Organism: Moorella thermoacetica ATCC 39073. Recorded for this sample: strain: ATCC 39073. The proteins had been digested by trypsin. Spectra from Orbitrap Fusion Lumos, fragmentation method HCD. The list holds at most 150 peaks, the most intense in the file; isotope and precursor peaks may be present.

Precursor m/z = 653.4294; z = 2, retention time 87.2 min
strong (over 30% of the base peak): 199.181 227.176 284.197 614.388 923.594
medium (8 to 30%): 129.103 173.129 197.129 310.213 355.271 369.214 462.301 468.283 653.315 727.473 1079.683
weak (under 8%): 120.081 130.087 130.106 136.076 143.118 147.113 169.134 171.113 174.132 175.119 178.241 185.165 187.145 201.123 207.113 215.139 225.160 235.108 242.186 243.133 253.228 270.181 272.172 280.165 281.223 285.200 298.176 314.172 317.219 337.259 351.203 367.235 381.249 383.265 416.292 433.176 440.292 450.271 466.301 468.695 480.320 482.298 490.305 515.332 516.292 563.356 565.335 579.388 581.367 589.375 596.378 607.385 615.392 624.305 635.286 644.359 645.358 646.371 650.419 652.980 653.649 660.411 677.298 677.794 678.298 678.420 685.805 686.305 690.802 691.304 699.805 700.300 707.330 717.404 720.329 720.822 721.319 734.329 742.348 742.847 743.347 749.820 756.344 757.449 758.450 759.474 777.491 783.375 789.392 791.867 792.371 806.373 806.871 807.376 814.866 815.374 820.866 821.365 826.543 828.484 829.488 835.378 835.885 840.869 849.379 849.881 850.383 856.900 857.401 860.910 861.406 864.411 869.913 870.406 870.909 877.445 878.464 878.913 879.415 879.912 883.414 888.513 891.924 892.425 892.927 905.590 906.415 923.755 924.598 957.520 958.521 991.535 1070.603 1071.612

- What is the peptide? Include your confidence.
  LLGVPVIPTVAVK, confident

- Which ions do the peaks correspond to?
  147.113 -> y1 | 317.219 -> y3 | 416.292 -> y4 | 614.388 -> y6 | 727.473 -> y7 | 826.543 -> y8 | 923.594 -> y9 | 462.301 -> y9++ | 1079.683 -> y11 | 227.176 -> b2 | 284.197 -> b3 | 383.265 -> b4 | 480.320 -> b5 | 579.388 -> b6 | 129.103 -> y1-H2O | 130.087 -> y1-NH3 | 596.378 -> y6-H2O | 905.590 -> y9-H2O | 199.181 -> a2 | 355.271 -> a4 | 143.118 -> int(LG-CO) | 169.134 -> int(VP-CO) | 171.113 -> int(LG) | 173.129 -> int(TV-CO) | 197.129 -> int(VP) | 201.123 -> int(TV) | 270.181 -> int(LGV) | 280.165 -> int(PTV-H2O) | 298.176 -> int(PTV) | 310.213 -> int(PVI) | 367.235 -> int(LGVP) | 369.214 -> int(PTVA) | 468.283 -> int(PTVAV) | 607.385 -> int(PVIPTV) | 130.106 -> y1-H2O isotope | 174.132 -> int(TV-CO) isotope | 285.200 -> b3 isotope | 615.392 -> y6 isotope | 924.598 -> y9 isotope

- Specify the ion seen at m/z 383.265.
  That peak, m/z 383.265, is b4: the first 4 residues (LLGV), charge 1+.

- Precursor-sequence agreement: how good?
  Taking 653.4289 as the calculated m/z, the error equals +0.8 ppm.

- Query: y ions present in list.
  y1, y3, y4, y6, y7, y8, y9 and y11.